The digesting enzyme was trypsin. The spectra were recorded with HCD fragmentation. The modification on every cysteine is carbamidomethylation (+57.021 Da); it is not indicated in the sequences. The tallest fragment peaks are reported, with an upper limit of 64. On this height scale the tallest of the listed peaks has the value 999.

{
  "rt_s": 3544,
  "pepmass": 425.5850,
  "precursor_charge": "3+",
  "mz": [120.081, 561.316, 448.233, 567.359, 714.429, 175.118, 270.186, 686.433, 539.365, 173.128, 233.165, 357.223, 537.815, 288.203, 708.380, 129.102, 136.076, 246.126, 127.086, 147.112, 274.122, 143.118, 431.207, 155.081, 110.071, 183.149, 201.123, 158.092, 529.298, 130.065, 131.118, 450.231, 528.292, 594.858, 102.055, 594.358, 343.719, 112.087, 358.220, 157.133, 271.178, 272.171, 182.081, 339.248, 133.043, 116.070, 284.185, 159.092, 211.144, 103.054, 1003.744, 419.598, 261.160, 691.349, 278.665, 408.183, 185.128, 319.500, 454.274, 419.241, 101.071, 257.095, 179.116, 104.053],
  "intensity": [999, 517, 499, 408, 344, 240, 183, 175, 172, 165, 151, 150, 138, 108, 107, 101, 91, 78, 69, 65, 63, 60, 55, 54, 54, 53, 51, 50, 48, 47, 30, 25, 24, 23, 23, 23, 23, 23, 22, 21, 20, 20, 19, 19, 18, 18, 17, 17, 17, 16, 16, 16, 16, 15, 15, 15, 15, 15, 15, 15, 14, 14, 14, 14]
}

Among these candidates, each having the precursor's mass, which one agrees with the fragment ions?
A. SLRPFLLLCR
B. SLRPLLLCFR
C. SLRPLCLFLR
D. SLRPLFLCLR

Candidate D: SLRPLFLCLR. Ion types: b and y; matched: 10 for A, 10 for B, 11 for C and 14 for D.

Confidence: 99%
Explained peaks:
ion	m/z
y1	175.118
y2	288.203
y3	448.233
y4	561.316
y5	708.380
y8++	537.815
y9++	594.358
b2	201.123
b3	357.223
b3++	179.116
b4	454.274
b5	567.359
b5++	284.185
b6	714.429
y1-NH3	158.092
y2-NH3	271.178
y3-NH3	431.207
y8-NH3++	529.298
a2	173.128
a5	539.365
a6	686.433
internal PL-CO	183.149
internal PL	211.144
internal LF-CO	233.165
internal LC-CO	246.126
internal LF	261.160
internal LC	274.122
imm(R-NH3)	112.087
imm(F)	120.081
imm(C(cam))	133.043
y9++ iso1	594.858